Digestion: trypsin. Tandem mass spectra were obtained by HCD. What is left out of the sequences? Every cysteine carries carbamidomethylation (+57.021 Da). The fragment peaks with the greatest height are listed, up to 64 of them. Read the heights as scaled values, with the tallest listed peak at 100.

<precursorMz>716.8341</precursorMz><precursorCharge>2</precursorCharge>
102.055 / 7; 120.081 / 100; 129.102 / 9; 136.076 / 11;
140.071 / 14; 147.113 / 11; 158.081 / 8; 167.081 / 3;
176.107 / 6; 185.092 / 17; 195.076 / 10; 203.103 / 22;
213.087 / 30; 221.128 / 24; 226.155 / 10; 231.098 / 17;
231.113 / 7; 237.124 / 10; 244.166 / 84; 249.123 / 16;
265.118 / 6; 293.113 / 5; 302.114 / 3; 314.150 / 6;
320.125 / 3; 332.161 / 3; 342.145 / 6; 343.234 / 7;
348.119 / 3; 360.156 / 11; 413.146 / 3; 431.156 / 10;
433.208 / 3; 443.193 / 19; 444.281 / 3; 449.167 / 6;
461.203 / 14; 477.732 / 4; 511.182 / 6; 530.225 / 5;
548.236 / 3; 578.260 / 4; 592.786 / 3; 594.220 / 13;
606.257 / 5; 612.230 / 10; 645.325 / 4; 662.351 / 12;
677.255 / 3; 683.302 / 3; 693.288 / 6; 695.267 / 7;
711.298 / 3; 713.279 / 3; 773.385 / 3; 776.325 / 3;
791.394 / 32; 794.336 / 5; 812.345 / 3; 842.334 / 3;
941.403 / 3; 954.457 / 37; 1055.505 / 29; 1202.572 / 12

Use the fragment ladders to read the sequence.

Precursor m/z 716.8341, charge 2+, neutral mass 1431.654 Da.

Reading the y ions from the C-terminus, with water plus a proton (19.018) as the start:
y1 147.113: +128.095 = K
y2 244.166: +97.053 = P
y3 343.234: +99.068 = V
y4 444.281: +101.047 = T
y 662.351: +218.070 = possibly A + M(+15.99), or M + S (order not shown)
y 791.394: +129.043 = E
y 954.457: +163.063 = Y
y 1055.505: +101.048 = T
y 1202.572: +147.067 = F
Mass difference, last y ion to MH+: 230.09 = possibly E + T, or M + V (order not shown)

Reading, N- to C-terminus: <230.09>FTYE<218.070>TVPK (unresolved stretches are given as masses).

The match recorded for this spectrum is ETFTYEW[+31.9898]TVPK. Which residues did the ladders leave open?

The gap of 230.09 is ET, calculated 230.090.
The gap of 218.070 is W[+31.9898], calculated 218.069.
The whole peptide comes to 1431.656 Da, against 1431.654 measured.

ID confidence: 0.90
Peaks accounted for: a1 (102.055); immonium F (120.081); y1-H2O (129.102); immonium Y (136.076); y1 (147.113); a2 (203.103); b2-H2O (213.087); TF-CO internal (221.128); y2-H2O (226.155); b2 (231.098); TF-H2O internal (231.113); TY-CO internal (237.124); y2 (244.166); TF internal (249.123); TY internal (265.118); YE internal (293.113); W[+31.9898]T-H2O internal (302.114); W[+31.9898]T internal (320.125); y3 (343.234); EW[+31.9898] internal (348.119); b3-H2O (360.156); EW[+31.9898]T-H2O internal (431.156); y4 (444.281); EW[+31.9898]T internal (449.167); b4-H2O (461.203); y7 2+ (477.732); YEW[+31.9898] internal (511.182); EW[+31.9898]TV internal (548.236); y9-H2O 2+ (592.786); TYEW[+31.9898] internal (612.230); y5-NH3 (645.325); y5 (662.351); y6-H2O (773.385); y6 (791.394); y7 (954.457); y8 (1055.505); y9 (1202.572)